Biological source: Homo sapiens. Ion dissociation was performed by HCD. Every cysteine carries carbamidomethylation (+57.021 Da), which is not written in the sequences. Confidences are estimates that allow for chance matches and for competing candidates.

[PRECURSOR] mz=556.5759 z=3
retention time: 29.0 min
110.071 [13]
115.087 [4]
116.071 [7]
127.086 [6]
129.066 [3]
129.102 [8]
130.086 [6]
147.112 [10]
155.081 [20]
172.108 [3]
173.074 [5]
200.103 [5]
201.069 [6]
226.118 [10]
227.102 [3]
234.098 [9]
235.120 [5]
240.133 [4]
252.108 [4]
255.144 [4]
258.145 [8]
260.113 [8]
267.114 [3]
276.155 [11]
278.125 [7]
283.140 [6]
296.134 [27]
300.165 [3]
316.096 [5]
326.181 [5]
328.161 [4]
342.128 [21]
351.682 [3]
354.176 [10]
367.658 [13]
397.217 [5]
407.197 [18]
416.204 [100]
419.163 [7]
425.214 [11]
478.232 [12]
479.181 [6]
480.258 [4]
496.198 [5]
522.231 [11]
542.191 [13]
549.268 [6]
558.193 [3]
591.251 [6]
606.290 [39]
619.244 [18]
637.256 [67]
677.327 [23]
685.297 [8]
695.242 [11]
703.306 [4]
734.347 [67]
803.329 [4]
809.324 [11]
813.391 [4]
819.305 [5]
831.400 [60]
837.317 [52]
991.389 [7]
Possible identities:
  THPEDPCPGAGAAMEK: 99%
Modifications: only the fixed ones
Elemental formula: C68H106N20O25S2
Mass error: -1.2 ppm
Matched intensity: 67%
Cleavages seen: 9 of 15
Peaks accounted for: y9++ 416.204, y8 734.347, y9 831.400, b7 837.317, y6 606.290, y7 677.327, int PED 342.128, int PG 155.081, y3 407.197, imm. H 110.071, y4 478.232, int PGAGAA 425.214, y2 276.155, a7 809.324, y1 147.112, int PGA 226.118, int PGAGA 354.176, y1-H2O 129.102, y2-H2O 258.145, b7++ 419.163, b9 991.389, y5 549.268, y1-NH3 130.086, int PGAG 283.140, int PG-CO 127.086, int AGA 200.103, b7-H2O 819.305, b9++ 496.198, int HP 235.120, y9-H2O 813.391, int PE 227.102, int GA 129.066